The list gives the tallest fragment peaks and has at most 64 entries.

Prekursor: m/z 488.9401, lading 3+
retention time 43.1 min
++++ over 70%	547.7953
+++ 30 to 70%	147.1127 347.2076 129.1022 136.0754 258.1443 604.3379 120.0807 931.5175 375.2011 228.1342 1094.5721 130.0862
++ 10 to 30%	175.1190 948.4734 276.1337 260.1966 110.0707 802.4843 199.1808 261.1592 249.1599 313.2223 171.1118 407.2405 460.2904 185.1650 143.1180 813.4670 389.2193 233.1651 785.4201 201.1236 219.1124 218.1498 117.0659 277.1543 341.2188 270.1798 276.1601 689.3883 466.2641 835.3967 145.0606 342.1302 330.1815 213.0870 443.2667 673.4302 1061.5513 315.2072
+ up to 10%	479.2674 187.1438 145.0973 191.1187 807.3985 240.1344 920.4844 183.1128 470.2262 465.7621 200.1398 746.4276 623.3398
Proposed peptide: SGLIYEETRGVLK, probability 0.99
Modified residues: none; Chemical formula: C65H109N17O21; Calculated mass: 1463.7984 Da; Precursor error: +0.1 ppm; Matched intensity: 42%; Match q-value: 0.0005; Stretches of unproven order: T8-V11
Identified fragments: 117.0659 a2; 129.1022 y1-H2O; 130.0862 y1-NH3; 136.0754 Imm-Y; 145.0606 b2; 147.1127 y1; 240.1344 b3-H2O; 258.1443 b3; 260.1966 y2; 270.1798 internal GVL; 466.2641 y8^2+; 547.7953 y9^2+; 604.3379 y10^2+; 673.4302 y6; 689.3883 y12^2+; 802.4843 y7; 931.5175 y8

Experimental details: The study's record names Homo sapiens and Mus musculus. Sample conditions: strain: C57BL/6; material: cerebellum; genotype: wild type; extract: whole tissue lysate (8 M urea); method: Orbitrap Exploris 480. The protein sample was treated with trypsin for digestion. Spectra were acquired by HCD fragmentation.